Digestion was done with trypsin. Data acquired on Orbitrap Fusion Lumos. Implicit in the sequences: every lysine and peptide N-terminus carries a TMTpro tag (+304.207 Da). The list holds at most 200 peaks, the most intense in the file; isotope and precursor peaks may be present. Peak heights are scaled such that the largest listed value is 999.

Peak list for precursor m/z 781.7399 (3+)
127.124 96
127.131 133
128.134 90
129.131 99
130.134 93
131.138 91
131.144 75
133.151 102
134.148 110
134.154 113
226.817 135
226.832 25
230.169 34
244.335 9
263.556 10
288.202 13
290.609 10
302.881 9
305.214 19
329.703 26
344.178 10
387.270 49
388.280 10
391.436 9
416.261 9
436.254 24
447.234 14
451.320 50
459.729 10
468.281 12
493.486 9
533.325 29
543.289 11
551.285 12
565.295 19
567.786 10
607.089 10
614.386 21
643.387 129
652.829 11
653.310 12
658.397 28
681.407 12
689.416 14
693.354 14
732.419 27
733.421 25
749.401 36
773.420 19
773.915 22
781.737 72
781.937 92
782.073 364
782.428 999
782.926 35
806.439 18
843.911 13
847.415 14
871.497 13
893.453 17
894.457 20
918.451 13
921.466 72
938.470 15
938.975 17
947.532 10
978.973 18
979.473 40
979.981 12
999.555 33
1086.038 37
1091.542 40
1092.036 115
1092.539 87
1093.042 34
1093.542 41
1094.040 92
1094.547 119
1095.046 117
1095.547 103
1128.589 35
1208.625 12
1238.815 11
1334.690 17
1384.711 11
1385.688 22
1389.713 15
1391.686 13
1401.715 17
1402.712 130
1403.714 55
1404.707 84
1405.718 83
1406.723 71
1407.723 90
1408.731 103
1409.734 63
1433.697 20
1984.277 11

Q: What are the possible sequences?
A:
1. YSYEASLMALHDRDVIR (99%)

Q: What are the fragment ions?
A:
y2: 288.202
y3: 387.270
y5: 658.397
y5(2+): 329.703
y6: 773.420
y16(2+): 938.470
b1: 468.281
b4: 847.415
b5: 918.451
b13(2+): 921.466
b14(2+): 978.973
y7-NH3: 893.453
y7-NH3(2+): 447.234
y10-NH3: 1208.625
y12-NH3: 1408.731
parent(3+): 781.737
cleaved tag: 305.214
reporter: 127.124
reporter: 127.131
reporter: 128.134
reporter: 129.131
reporter: 130.134
reporter: 131.138
reporter: 131.144
reporter: 133.151
reporter: 134.148
reporter: 134.154
y16(2+) M+1: 938.975
b14(2+) M+1: 979.473
b14(2+) M+2: 979.981
y12-NH3 M+1: 1409.734
Probable second peptide in the scan: MEQLDLNQIR (2+), giving y3 416.261, b2 565.295, y5 643.387, b3 693.354, b4 806.439, y7 871.497, y8 999.555